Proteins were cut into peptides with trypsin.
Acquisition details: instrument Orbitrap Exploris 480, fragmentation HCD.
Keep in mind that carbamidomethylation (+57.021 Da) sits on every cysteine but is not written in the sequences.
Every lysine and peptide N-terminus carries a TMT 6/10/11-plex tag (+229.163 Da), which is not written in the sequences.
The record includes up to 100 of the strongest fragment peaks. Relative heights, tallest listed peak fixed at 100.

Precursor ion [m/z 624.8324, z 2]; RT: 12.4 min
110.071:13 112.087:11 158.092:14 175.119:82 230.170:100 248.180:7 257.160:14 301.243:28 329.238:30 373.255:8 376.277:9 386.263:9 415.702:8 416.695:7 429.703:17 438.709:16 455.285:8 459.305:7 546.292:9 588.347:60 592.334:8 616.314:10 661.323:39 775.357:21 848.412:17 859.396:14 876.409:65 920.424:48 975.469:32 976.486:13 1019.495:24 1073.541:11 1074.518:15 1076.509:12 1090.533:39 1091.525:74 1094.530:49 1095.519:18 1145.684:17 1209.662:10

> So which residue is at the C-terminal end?
R, arginine.

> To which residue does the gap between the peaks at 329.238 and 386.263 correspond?
The spacing comes out at 57.025. That corresponds to glycine (G), residue mass 57.021.

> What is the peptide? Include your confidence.
VGCDNTVVR
Match probability: 99%

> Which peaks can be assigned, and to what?
230.170 = intact tag | 175.119 = y1 | 876.409 = b6 | 588.347 = y5 | 920.424 = y8 | 661.323 = b4 | 975.469 = b7 | 329.238 = b1 | 301.243 = a1 | 775.357 = b5 | 848.412 = a6 | 257.160 = y2-17 | 158.092 = y1-17 | 112.087 = Imm-R-17 | 616.314 = prec-17^2 | 386.263 = b2 | 546.292 = b3 | 373.255 = y3

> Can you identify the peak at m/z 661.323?
At m/z 661.323 the ion is b4, which denotes the first 4 residues (VGCD), charge 1+.

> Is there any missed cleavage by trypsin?
No, none.

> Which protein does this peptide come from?
Corticotropin-releasing factor-binding protein (CRHBP, P24387), residues 275 to 283.